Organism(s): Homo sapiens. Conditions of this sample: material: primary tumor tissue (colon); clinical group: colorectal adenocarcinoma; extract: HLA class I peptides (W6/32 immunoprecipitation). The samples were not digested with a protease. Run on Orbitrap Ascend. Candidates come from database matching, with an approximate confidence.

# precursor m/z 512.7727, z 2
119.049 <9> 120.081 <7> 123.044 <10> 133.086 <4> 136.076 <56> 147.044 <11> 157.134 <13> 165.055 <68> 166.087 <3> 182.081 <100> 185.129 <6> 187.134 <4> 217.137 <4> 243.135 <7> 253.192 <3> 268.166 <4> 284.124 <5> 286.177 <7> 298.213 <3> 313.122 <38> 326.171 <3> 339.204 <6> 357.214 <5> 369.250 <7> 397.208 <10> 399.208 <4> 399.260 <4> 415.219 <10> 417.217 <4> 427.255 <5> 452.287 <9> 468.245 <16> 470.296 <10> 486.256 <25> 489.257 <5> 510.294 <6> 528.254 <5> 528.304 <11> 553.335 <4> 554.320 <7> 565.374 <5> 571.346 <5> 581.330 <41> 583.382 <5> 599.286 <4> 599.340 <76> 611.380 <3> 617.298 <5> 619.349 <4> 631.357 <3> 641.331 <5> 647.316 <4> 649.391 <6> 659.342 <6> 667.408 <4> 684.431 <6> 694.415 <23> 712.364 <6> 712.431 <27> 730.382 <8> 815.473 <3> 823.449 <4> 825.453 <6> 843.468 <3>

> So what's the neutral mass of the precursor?
1023.531 Da, which is the difference m/z − 1.00728 multiplied by 2.

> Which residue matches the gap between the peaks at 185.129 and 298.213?
The two peaks differ by 113.084; this matches leucine or isoleucine (L/I), residue mass 113.084.

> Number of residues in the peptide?
A total of 9 residues.

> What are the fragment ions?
[(182.08, "y1 +Y"), (313.12, "y2 +M"), (185.13, "b2 +LA"), (298.21, "b3 +L"), (427.26, "b4 +E"), (528.30, "b5 +T"), (599.34, "b6 +A"), (712.43, "b7 +L"), (843.47, "b8 +M"), (510.29, "b5-18"), (581.33, "b6-18"), (694.42, "b7-18"), (825.45, "b8-18"), (157.13, "a2"), (399.26, "a4"), (571.35, "a6"), (684.43, "a7"), (815.47, "a8"), (243.14, "internal-LE"), (268.17, "internal-TAL-18"), (286.18, "internal-TAL"), (415.22, "internal-ALET"), (417.22, "internal-TALM"), (136.08, "Y immonium")]

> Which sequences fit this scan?
LALETALMY (secure, 99%)

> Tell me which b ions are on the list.
b2, b3, b4, b5, b6, b7 and b8.

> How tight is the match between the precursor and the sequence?
The error is -0.2 ppm relative to the theoretical m/z of 512.7728.

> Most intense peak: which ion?
The annotation at m/z 182.081 is y1, which stands for the last residue (Y), charge 1+.